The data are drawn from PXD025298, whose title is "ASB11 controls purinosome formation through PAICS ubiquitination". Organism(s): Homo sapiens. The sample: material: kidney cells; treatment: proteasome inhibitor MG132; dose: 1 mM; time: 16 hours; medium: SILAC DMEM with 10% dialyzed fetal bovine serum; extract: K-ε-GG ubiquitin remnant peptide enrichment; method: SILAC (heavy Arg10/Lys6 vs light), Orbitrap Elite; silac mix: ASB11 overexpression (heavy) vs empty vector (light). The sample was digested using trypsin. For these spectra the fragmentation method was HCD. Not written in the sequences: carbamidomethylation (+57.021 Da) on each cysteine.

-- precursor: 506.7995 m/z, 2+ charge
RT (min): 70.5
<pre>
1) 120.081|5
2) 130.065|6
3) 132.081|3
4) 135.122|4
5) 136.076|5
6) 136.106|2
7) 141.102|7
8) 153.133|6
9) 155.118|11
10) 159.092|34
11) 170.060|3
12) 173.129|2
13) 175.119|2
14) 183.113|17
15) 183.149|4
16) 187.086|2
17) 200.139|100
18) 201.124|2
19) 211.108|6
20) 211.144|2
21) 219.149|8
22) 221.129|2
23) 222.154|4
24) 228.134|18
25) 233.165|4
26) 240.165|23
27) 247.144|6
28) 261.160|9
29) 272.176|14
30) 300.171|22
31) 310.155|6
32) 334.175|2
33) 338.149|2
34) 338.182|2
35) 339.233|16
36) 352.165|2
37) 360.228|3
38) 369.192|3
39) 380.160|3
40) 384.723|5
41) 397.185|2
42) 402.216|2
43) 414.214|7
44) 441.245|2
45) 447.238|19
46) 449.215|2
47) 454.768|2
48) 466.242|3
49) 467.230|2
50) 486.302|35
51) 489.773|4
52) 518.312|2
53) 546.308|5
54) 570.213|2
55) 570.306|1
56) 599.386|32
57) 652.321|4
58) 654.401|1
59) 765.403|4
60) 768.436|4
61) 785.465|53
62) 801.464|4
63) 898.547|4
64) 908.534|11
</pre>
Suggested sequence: NLWIFVSK[Label:13C(6)]
Certainty: 0.99
Next best: nothing close
Modifications: a heavy SILAC label on K8 | Theoretical neutral mass: 1011.5849 Da | Error: -0.4 ppm | Bonds covered: 7 of 7
Peaks accounted for: 153.133: y1 +K[Label:13C(6)]; 240.165: y2 +S; 339.233: y3 +V; 486.302: y4 +F; 599.386: y5 +I; 785.465: y6 +W; 898.547: y7 +L; 228.134: b2 +NL; 414.214: b3 +W; 135.122: y1-H2O; 136.106: y1-NH3; 222.154: y2-H2O; 768.436: y6-NH3; 384.723: y6-NH3++; 211.108: b2-NH3; 397.185: b3-NH3; 200.139: a2; 219.149: internal FV-CO; 233.165: internal IF-CO; 247.144: internal FV; 261.160: internal IF; 272.176: internal LW-CO; 300.171: internal LW; 334.175: internal FVS; 360.228: internal IFV; 447.238: internal WIF; 546.308: internal WIFV; 120.081: F immonium; 159.092: W immonium